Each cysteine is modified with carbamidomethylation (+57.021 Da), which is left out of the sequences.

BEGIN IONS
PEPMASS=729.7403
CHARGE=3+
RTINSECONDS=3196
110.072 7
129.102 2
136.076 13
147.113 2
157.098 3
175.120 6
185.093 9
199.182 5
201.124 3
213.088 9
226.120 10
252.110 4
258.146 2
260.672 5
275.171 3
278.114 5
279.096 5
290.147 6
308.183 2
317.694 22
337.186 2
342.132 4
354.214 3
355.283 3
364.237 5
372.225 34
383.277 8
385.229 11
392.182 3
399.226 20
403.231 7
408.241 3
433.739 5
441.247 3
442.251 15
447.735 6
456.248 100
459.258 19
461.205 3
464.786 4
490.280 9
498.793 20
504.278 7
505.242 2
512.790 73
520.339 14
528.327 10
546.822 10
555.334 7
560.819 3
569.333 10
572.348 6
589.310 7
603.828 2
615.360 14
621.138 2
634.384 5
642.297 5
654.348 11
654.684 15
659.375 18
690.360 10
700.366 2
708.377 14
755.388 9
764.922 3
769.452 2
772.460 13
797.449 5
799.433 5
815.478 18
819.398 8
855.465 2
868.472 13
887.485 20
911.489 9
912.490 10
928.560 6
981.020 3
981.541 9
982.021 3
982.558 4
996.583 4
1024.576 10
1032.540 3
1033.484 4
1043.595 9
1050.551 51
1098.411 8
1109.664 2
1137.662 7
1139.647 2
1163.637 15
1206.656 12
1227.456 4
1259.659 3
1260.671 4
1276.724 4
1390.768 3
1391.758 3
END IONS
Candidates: {"RLIHNYNLIYN[Deamidated]LSLSPQK": "99%"}
Mods: deamidation on N11 | Molecular formula: C100H159N27O28 | Matched intensity: 65% | Source protein: Uncharacterized protein C1orf87 (C1orf87, Q8N0U7)
Fragment assignments: 110.072 = Imm-H | 129.102 = y1-H2O | 136.076 = Imm-Y | 147.113 = y1 | 157.098 = internal SP-CO | 185.093 = internal SP | 201.124 = internal LS | 226.120 = internal PQ | 252.110 = internal HN | 258.146 = y2-NH3 | 260.672 = b4^2 | 275.171 = y2 | 278.114 = internal NY | 279.096 = internal YN[Deamidated] | 317.694 = b5^2 | 354.214 = y3-H2O | 355.283 = a3 | 364.237 = internal LIH | 372.225 = y3 | 383.277 = b3 | 392.182 = internal IYN[Deamidated] | 399.226 = b6^2 | 441.247 = y4-H2O | 447.735 = b7-NH3^2 | 456.248 = b7^2 | 459.258 = y4 | 504.278 = b8-NH3^2 | 505.242 = internal NYNL | 512.790 = b8^2 | 520.339 = b4 | 560.819 = b9-NH3^2 | 569.333 = b9^2 | 572.348 = y5 | 634.384 = b5 | 659.375 = y6 | 708.377 = b11^2 | 764.922 = b12^2 | 769.452 = a6 | 772.460 = y7 | 797.449 = b6 | 799.433 = b13-H2O^2 | 887.485 = y8 | 911.489 = b7 | 912.490 = b7 M+1 | 996.583 = a8 | 1024.576 = b8 | 1032.540 = y9-H2O | 1050.551 = y9 | 1109.664 = a9 | 1137.662 = b9 | 1163.637 = y10 | 1276.724 = y11 | 1390.768 = y12

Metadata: The sample material stems from Homo sapiens. The proteins were cleaved with trypsin. MS/MS fragmentation: HCD.